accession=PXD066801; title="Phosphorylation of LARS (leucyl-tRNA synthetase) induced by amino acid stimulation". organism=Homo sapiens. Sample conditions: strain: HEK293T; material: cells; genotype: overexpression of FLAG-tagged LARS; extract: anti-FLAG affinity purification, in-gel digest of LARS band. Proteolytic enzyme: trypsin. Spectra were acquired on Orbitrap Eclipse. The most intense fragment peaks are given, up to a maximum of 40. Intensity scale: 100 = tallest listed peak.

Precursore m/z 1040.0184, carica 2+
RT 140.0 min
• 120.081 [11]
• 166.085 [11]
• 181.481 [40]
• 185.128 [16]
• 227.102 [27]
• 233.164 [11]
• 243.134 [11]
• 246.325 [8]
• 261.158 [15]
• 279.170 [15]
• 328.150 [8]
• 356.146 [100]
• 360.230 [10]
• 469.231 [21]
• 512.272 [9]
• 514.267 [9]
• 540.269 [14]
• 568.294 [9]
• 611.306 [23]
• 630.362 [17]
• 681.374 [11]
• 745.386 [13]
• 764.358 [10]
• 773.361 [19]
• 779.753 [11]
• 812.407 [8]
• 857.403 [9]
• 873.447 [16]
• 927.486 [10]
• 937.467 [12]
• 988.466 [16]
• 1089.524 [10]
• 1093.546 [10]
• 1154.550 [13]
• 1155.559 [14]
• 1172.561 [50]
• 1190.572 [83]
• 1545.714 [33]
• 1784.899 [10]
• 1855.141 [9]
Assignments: internal PEE (356.146), b12 (1190.572), b12-H2O (1172.561), b15 (1545.714), internal PE (227.102), internal PEELAA (611.306), internal PEEL (469.231), b6 (630.362), b10 (988.466), internal LA (185.128), b9 (873.447), y2 (279.170), b2 (261.158), internal PEELA (540.269), b7 (745.386), y1 (166.085), imm. F (120.081), a2 (233.164), internal EL (243.134), b11 (1089.524), b3 (360.230), b5-NH3 (514.267), internal TPE (328.150)
Possible identities:
1. IFVGNVDGADTTPEELAALF [almost certain, 99%]
Molecular formula: C94H143N21O32 | Theoretical neutral mass: 2078.0208 Da | Source protein: RNA-binding protein 14 (RBM14, Q96PK6) | Measured neutral mass: 2078.022 Da | Cleavage: one end was not made by the enzyme